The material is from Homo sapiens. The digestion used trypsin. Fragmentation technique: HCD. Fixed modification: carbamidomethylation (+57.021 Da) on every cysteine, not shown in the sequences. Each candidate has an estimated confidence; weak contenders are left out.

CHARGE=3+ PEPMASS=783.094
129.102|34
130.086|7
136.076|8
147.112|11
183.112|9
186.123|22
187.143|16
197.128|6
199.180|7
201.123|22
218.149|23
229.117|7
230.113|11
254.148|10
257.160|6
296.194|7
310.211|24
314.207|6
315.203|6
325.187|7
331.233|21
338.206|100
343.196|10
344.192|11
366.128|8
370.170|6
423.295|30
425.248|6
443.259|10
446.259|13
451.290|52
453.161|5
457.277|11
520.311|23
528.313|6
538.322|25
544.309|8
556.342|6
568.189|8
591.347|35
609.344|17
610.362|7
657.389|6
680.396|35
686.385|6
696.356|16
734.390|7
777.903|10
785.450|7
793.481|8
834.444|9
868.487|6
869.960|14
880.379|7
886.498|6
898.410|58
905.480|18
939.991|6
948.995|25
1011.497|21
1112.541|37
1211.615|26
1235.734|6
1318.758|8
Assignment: [Gln->pyro-Glu]-QLLLSAALSAGKVTIDSSYDIAK, very strong
Modifications: cyclisation to pyroglutamate on the N-terminus
Calculated monoisotopic mass: 2346.2682 Da
Matched intensity: 82%
Backbone bonds with an ion: 16 of 22
Taxon: Homo sapiens
Order not fixed by the main ion series: Q1-L3, A10-K12, D16-S17, S18-Y19
Marked peaks: 147.112 = y1 | 218.149 = y2 | 331.233 = y3 | 446.259 = y4 | 696.356 = y6 | 898.410 = y8 | 1011.497 = y9 | 1112.541 = y10 | 1211.615 = y11 | 734.390 = y14 2+ | 777.903 = y15 2+ | 834.444 = y16 2+ | 869.960 = y17 2+ | 905.480 = y18 2+ | 948.995 = y19 2+ | 338.206 = b3 | 451.290 = b4 | 538.322 = b5 | 680.396 = b7 | 793.481 = b8 | 1235.734 = b13 | 129.102 = y1-H2O | 130.086 = y1-NH3 | 201.123 = y2-NH3 | 314.207 = y3-NH3 | 939.991 = y19-H2O 2+ | 520.311 = b5-H2O | 591.347 = b6-H2O | 1318.758 = b14-H2O | 197.128 = a2 | 310.211 = a3 | 423.295 = a4 | 186.123 = int(GK) | 229.117 = int(ID) | 230.113 = int(SAA) | 257.160 = int(AGK) | 343.196 = int(LSAA) | 344.192 = int(SAGK) | 366.128 = int(SYD) | 453.161 = int(DSSY) | 136.076 = Y immonium